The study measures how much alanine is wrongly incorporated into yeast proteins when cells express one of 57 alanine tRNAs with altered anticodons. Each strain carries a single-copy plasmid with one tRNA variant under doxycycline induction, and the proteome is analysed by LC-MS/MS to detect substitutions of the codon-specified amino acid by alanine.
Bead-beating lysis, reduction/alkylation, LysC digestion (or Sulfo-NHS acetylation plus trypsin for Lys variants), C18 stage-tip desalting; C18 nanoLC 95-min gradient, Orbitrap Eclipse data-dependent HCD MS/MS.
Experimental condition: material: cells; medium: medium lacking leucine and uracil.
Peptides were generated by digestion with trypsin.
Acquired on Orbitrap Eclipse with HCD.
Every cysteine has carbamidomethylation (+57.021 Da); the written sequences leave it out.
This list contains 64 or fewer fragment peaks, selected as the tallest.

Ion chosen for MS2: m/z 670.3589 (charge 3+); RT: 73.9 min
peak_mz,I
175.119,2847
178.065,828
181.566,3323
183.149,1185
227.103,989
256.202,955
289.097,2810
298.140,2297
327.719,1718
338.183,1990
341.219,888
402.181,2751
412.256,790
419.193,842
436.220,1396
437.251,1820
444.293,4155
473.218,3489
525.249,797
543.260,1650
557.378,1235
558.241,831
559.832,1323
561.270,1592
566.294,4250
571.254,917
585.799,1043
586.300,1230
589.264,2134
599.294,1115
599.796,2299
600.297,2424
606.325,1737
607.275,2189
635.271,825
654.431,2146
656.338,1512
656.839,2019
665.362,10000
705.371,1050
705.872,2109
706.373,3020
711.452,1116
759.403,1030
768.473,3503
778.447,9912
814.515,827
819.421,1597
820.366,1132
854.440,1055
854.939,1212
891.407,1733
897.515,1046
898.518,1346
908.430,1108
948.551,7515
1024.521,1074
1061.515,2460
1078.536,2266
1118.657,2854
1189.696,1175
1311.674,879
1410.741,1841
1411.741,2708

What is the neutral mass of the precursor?
Applying (m/z − 1.00728) × 3 yields 2008.055 Da.

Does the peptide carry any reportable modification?
Yes, it bears acetylation on K9 and acetylation on K10.

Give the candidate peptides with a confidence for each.
CQIAPSYAK[Acetyl]K[Acetyl]IVEVYR
Confidence: strong, 90%
Alternatives: none found

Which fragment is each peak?
175.12: y(1); 289.10: b(2); 338.18: y(2); 341.22: internal K[Acetyl]K[Acetyl]; 402.18: b(3); 412.26: internal AK[Acetyl]K[Acetyl]; 419.19: internal APSY; 437.25: y(3); 473.22: b(4); 559.83: y(8)²⁺; 566.29: y(4); 665.36: y(5); 759.40: internal PSYAK[Acetyl]K[Acetyl]; 778.45: y(6); 820.37: b(7); 891.41: b(8); 948.55: y(7); 1061.52: b(9); 1118.66: y(8); 1189.70: y(9)

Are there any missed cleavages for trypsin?
None were missed.

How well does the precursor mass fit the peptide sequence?
Computed m/z 670.3557, giving +4.8 ppm error.

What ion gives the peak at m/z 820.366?
The peak at m/z 820.366 belongs to b(7), i.e. the first 7 residues (CQIAPSY), charge 1+.